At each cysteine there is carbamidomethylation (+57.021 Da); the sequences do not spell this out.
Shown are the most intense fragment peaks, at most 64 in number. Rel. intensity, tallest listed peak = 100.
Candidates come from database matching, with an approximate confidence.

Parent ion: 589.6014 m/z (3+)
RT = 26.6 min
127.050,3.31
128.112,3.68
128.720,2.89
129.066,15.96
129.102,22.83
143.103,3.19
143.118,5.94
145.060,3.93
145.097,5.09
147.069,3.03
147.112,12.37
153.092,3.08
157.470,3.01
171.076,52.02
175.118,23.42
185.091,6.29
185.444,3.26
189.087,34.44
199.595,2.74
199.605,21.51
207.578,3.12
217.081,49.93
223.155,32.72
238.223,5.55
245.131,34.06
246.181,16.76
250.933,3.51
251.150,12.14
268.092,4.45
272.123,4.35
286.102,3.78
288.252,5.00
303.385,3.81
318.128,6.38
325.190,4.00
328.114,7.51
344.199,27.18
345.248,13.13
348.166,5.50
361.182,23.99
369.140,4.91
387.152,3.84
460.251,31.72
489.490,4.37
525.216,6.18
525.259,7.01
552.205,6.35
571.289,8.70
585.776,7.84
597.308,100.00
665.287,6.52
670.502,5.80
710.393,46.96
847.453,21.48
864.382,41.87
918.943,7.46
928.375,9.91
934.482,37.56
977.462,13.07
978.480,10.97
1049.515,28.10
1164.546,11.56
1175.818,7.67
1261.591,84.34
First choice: TDTSTPDDSHLHVGER
Confidence: 0.99
Elemental formula: C71H111N23O30
Error: -2.5 ppm
Intensity explained: 57%
Bonds covered: 12 of 15
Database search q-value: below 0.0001
Stretches of unproven order: T1-D2, S4-T5, G14-E15
Matched peaks: 597.308 = y5, 1261.591 = y11, 217.081 = b2, 710.393 = y6, 934.482 = y8, 189.087 = a2, 223.155 = internal-HL-CO, 460.251 = y4, 1049.515 = y9, 361.182 = y3, 175.118 = y1, 847.453 = y7, 251.150 = internal-HL, 1164.546 = y10, 328.114 = internal-PDD, 525.259 = y9++, 665.287 = internal-PDDSHL, 318.128 = b3, 552.205 = internal-PDDSH, 387.152 = b4-H2O

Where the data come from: The analysed material came from Schistosoma mansoni. Conditions of this sample: material: esophageal fragment of adult worm; time: adult, 45 days after mouse infection. The peptides result from digestion with trypsin. Mass spectrometer used: Q Exactive HF.